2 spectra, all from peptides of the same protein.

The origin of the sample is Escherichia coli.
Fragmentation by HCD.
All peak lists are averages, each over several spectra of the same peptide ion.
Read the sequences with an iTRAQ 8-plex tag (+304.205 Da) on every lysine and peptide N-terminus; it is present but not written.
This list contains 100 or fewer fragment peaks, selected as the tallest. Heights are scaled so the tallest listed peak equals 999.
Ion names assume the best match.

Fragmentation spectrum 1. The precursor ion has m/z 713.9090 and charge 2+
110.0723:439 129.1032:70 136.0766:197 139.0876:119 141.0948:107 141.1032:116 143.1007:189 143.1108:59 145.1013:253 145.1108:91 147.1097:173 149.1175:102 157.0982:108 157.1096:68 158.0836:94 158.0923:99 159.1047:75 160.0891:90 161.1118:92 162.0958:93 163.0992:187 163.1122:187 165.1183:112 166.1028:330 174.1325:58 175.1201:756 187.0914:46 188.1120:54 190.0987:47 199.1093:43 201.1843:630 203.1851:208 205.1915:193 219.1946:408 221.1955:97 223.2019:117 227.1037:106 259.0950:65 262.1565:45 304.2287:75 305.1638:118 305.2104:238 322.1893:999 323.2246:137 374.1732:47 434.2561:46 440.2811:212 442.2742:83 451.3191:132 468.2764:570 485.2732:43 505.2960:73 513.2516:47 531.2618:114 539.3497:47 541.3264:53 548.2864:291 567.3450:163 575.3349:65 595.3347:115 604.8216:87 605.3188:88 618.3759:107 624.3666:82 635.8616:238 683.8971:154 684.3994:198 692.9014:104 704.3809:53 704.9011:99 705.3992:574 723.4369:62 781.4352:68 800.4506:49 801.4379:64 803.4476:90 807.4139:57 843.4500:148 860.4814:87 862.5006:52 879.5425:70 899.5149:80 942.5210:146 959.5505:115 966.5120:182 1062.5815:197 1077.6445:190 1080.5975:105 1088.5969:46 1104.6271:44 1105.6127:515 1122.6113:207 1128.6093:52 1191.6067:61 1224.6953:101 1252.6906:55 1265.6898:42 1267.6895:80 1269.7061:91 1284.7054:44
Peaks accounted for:
* 175.1201 = y1
* 322.1893 = y2
* 548.2864 = y4
* 704.3809 = y5
* 803.4476 = y6
* 860.4814 = y7
* 959.5505 = y8
* 468.2764 = b1
* 567.3450 = b2
* 624.3666 = b3
* 723.4369 = b4
* 879.5425 = b5
* 440.2811 = b5++
* 1105.6127 = b7
* 1252.6906 = b8
* 157.1096 = y1-H2O
* 158.0923 = y1-NH3
* 305.1638 = y2-NH3
* 531.2618 = y4-NH3
* 843.4500 = y7-NH3
* 942.5210 = y8-NH3
* 862.5006 = b5-NH3
* 1088.5969 = b7-NH3
* 539.3497 = a2
* 1077.6445 = a7
* 1224.6953 = a8
* 704.9011 = precursor-H2O++
* 705.3992 = precursor-NH3++
* 374.1732 = internal PEF
* 136.0766 = Y immonium
* 305.2104 = whole tag
Best match: YVGVRPEFR [99%]

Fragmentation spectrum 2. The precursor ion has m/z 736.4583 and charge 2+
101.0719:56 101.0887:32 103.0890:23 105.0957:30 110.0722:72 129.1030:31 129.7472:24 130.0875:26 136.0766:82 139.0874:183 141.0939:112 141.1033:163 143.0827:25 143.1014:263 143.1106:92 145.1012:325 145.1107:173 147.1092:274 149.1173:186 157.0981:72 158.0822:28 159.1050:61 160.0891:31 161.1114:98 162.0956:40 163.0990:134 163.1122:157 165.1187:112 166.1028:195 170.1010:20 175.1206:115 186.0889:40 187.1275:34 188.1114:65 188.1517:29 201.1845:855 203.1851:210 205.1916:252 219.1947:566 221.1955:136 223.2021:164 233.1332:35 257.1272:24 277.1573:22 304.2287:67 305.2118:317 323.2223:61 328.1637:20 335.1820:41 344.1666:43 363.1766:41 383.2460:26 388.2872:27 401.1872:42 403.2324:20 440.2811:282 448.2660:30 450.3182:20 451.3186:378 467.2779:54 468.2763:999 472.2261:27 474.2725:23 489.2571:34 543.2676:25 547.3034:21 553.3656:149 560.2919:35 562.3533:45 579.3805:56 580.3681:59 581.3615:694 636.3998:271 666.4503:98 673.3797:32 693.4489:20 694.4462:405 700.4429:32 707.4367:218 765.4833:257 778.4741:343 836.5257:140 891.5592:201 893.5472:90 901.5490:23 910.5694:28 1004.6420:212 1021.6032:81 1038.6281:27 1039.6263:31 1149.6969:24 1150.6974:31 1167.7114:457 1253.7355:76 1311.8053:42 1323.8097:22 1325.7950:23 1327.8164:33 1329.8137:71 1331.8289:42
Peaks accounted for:
* 451.3186 = y1
* 579.3805 = y2
* 636.3998 = y3
* 707.4367 = y4
* 778.4741 = y5
* 891.5592 = y6
* 1004.6420 = y7
* 468.2763 = b1
* 581.3615 = b2
* 694.4462 = b3
* 765.4833 = b4
* 836.5257 = b5
* 893.5472 = b6
* 1021.6032 = b7
* 562.3533 = y2-NH3
* 440.2811 = a1
* 553.3656 = a2
* 666.4503 = a3
* 257.1272 = internal AGQ
* 328.1637 = internal AAGQ
* 101.0719 = Q immonium
* 136.0766 = Y immonium
* 305.2118 = whole tag
Best match: YLIAAGQK [99%]

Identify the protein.
6-phosphogluconolactonase (pgl, P52697).

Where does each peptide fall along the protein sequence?
YVGVRPEFR (51-59), YLIAAGQK (288-295).

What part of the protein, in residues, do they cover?
17 of 331 residues (5%).